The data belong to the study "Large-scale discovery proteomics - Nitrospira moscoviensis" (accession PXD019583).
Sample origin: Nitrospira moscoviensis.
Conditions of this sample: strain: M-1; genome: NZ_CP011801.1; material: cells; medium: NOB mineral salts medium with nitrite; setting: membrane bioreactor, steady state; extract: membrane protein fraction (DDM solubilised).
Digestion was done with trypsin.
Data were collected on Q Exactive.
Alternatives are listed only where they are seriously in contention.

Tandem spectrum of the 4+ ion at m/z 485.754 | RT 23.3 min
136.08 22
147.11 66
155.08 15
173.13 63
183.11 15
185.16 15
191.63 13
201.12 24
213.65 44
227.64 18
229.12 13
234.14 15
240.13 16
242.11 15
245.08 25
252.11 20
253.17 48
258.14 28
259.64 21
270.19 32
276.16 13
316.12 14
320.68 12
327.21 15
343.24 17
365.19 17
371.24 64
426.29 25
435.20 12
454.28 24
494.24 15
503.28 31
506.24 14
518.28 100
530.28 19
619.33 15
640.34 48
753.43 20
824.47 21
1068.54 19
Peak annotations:
| m/z | ion |
|---|---|
| 147.11 | y1 +K |
| 276.16 | y2 +E |
| 503.28 | y4 +NL |
| 640.34 | y5 +H |
| 320.68 | y5++ |
| 753.43 | y6 +L |
| 824.47 | y7 +A |
| 1068.54 | y9 +DE |
| 270.19 | b2 +IR |
| 371.24 | b3 +T |
| 518.28 | b4 +M(ox) |
| 259.64 | b4++ |
| 258.14 | y2-H2O |
| 253.17 | b2-NH3 |
| 454.28 | b4-CH4SO |
| 343.24 | a3 |
| 155.08 | int. PG |
| 173.13 | int. SL-CO |
| 183.11 | int. SL-H2O |
| 201.12 | int. SL |
| 229.12 | int. LD |
| 245.08 | int. DE |
| 252.11 | int. HN |
| 316.12 | int. DEA |
| 365.19 | int. LHN |
| 494.24 | int. HNLE |
Proposed peptides:
1) IRTM(ox)PGSLDEALHNLEK - almost certain
PTMs: oxidation on M4
Elemental formula: C82H138N24O28S
Calculated monoisotopic mass: 1938.9833 Da
Explained intensity: 75%
Protein: Glutamine synthetase (glnA, A0A0K2G9R8)
Location: 407-423